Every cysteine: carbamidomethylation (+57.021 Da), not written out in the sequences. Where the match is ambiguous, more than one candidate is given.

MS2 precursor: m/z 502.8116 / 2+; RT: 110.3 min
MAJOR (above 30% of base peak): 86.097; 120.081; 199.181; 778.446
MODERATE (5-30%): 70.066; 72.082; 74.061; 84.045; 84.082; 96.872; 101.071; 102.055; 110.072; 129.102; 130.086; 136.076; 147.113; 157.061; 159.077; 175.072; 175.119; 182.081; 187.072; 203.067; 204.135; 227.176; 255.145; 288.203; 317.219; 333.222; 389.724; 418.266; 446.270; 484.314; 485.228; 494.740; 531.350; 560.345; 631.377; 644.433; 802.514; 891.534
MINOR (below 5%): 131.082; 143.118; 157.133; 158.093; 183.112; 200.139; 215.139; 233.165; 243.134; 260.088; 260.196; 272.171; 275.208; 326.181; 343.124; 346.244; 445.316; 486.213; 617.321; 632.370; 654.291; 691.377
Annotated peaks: 72.082 is immonium V, 84.082 is immonium K-NH3, 86.097 is immonium L/I, 120.081 is immonium F, 129.102 is y1-H2O, 130.086 is y1-NH3, 147.113 is y1, 159.077 is internal-AD-CO, 187.072 is internal-AD, 199.181 is a2, 200.139 is internal-AK, 227.176 is b2, 275.208 is y2, 346.244 is y3, 389.724 is y7++, 445.316 is y4, 446.270 is y8++, 560.345 is y5, 631.377 is y6, 778.446 is y7, 891.534 is y8
Proposed peptide: LLFADVAKK, 0.99
Chemical formula: C48H81N11O12
Error: +2.0 ppm
Intensity explained: 58%
Bonds covered: 8 of 8
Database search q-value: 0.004
Specificity: one end was not made by the enzyme

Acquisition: Sample conditions: organism: Synechococcus; treatment: cyanophage infection. Peptides were generated by digestion with trypsin. Setup: Q Exactive, HCD.